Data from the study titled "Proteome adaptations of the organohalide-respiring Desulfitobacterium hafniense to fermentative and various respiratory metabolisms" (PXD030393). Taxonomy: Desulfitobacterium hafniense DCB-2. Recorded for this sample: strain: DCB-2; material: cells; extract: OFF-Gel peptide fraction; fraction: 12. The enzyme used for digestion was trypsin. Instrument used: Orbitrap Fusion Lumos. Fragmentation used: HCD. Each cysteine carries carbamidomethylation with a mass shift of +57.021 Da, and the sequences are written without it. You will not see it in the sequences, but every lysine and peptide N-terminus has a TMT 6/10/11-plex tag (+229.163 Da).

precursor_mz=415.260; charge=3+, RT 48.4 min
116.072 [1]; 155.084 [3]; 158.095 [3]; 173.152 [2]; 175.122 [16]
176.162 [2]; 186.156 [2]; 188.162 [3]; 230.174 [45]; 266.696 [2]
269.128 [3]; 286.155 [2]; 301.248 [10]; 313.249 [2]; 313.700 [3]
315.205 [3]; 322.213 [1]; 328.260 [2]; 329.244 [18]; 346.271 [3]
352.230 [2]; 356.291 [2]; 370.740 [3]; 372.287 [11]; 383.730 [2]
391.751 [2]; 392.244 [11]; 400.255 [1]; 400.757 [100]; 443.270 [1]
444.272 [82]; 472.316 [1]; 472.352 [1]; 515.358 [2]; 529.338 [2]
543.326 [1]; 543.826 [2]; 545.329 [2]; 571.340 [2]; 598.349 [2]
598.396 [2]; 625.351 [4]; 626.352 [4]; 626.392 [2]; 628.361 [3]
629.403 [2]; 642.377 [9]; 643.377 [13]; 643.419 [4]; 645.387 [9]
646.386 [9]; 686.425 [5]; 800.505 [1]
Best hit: VDPGNKR - 99%
Modifications: only the fixed ones
Chemical formula: C48[13C]8H96N14[15N]2O15
Calculated mass: 1242.7450 Da
Share of listed intensity explained: 75%
Bond coverage: 6 of 6
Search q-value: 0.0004
Measured neutral mass: 1242.758 Da
Order not fixed by the main ion series: none
Annotated peaks:
116.072 [1] "unassigned"; 155.084 [3] "internal-PG"; 158.095 [3] "y1-NH3"; 173.152 [2] "unassigned"; 175.122 [16] "y1"
176.162 [2] "unassigned"; 186.156 [2] "unassigned"; 188.162 [3] "unassigned"; 230.174 [45] "cleaved tag"; 266.696 [2] "y2 2+"
269.128 [3] "internal-PGN"; 286.155 [2] "unassigned"; 301.248 [10] "a1"; 313.249 [2] "unassigned"; 313.700 [3] "unassigned"
315.205 [3] "y3-NH3 2+"; 322.213 [1] "unassigned"; 328.260 [2] "unassigned"; 329.244 [18] "b1"; 346.271 [3] "unassigned"
352.230 [2] "y4 2+"; 356.291 [2] "unassigned"; 370.740 [3] "unassigned"; 372.287 [11] "unassigned"; 383.730 [2] "unassigned"
391.751 [2] "unassigned"; 392.244 [11] "y5-NH3 2+"; 400.255 [1] "unassigned"; 400.757 [100] "y5 2+"; 443.270 [1] "unassigned"
444.272 [82] "b2"; 472.316 [1] "internal-NK"; 472.352 [1] "unassigned"; 515.358 [2] "y2-NH3"; 529.338 [2] "internal-GNK"
543.326 [1] "unassigned"; 543.826 [2] "unassigned"; 545.329 [2] "unassigned"; 571.340 [2] "unassigned"; 598.349 [2] "b4"
598.396 [2] "unassigned"; 625.351 [4] "unassigned"; 626.352 [4] "unassigned"; 626.392 [2] "internal-PGNK"; 628.361 [3] "unassigned"
629.403 [2] "y3-NH3"; 642.377 [9] "unassigned"; 643.377 [13] "unassigned"; 643.419 [4] "unassigned"; 645.387 [9] "unassigned"
646.386 [9] "unassigned"; 686.425 [5] "y4-NH3"; 800.505 [1] "y5"